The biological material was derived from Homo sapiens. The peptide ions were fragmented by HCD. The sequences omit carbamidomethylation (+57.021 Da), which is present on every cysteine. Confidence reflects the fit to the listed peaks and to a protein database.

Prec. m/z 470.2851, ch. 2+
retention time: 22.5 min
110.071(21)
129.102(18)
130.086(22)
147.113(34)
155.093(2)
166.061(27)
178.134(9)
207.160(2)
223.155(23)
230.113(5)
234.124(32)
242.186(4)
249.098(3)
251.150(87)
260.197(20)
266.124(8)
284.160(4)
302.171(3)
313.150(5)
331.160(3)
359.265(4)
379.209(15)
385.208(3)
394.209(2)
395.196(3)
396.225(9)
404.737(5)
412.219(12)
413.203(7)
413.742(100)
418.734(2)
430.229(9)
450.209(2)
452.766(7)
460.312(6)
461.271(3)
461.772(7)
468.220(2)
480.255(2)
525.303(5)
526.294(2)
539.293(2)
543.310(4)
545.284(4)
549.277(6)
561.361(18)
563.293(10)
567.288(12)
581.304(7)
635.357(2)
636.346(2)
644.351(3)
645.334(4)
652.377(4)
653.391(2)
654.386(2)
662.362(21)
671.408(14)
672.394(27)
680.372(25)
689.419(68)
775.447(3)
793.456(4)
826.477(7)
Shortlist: {"LHQTTVIK": "firm"}
Molecular formula: C42H74N12O12
Calculated monoisotopic mass: 938.5549 Da
Error: +0.8 ppm
Backbone bonds with an ion: 7 of 7
Protein match: H2.0-like homeobox protein (HLX, Q14774)
Location: 401-408
Species: Homo sapiens
Fragment ions: 110.071 (Imm-H) | 129.102 (y1-H2O) | 130.086 (y1-NH3) | 147.113 (y1) | 223.155 (a2) | 230.113 (internal QT) | 242.186 (y2-H2O) | 251.150 (b2) | 260.197 (y2) | 266.124 (internal HQ) | 284.160 (internal TTV-H2O) | 302.171 (internal TTV) | 313.150 (internal QTT-H2O) | 331.160 (internal QTT) | 359.265 (y3) | 379.209 (b3) | 404.737 (y7-H2O^2+) | 413.742 (y7^2+) | 430.229 (internal QTTV) | 460.312 (y4) | 461.772 (precursor-NH3^2+) | 468.220 (internal HQTT) | 480.255 (b4) | 561.361 (y5) | 563.293 (b5-H2O) | 581.304 (b5) | 652.377 (a6) | 662.362 (b6-H2O) | 671.408 (y6-H2O) | 672.394 (y6-NH3) | 680.372 (b6) | 689.419 (y6) | 775.447 (b7-H2O) | 793.456 (b7) | 826.477 (y7)